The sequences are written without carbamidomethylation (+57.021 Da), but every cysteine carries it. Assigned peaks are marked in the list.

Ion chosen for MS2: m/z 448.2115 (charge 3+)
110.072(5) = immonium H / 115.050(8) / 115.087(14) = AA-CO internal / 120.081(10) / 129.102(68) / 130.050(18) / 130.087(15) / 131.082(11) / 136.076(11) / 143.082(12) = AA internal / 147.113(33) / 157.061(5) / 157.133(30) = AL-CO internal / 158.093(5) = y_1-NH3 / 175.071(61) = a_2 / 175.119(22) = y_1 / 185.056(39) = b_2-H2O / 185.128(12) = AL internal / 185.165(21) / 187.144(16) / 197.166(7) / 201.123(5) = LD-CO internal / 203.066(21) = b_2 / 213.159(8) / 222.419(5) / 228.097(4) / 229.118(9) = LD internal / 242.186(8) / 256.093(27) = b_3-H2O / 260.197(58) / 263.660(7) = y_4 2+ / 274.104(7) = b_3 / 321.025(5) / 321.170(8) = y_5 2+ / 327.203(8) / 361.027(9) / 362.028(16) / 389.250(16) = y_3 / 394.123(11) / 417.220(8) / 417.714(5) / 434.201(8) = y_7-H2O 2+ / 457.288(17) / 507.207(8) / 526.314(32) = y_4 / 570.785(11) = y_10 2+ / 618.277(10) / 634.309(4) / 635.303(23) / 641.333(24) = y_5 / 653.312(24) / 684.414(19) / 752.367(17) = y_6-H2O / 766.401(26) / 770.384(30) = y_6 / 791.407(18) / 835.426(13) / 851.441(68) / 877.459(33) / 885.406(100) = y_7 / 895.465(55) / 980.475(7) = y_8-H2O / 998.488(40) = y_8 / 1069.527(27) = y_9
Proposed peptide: DSAALDEDHTIR
Certainty: very high, 99%
Other possibilities: -
Modifications: none
Theoretical neutral mass: 1341.6161 Da
Precursor error: -2.5 ppm
Bond coverage: 9 of 11
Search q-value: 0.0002
Measured neutral mass: 1341.613 Da
Order taken from the database: D1-S2, T10-I11

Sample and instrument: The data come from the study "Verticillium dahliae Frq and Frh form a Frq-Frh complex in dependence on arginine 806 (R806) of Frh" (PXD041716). Organism: Verticillium dahliae JR2. Experimental condition: strain: JR2; material: mycelium; medium: simulated xylem medium; time: 2 days; extract: GFP pull-down eluate. The digesting enzyme was trypsin. Which instrument? Q Exactive HF. Processing: isotope clusters collapsed and converted to charge 1; other peaks left as measured.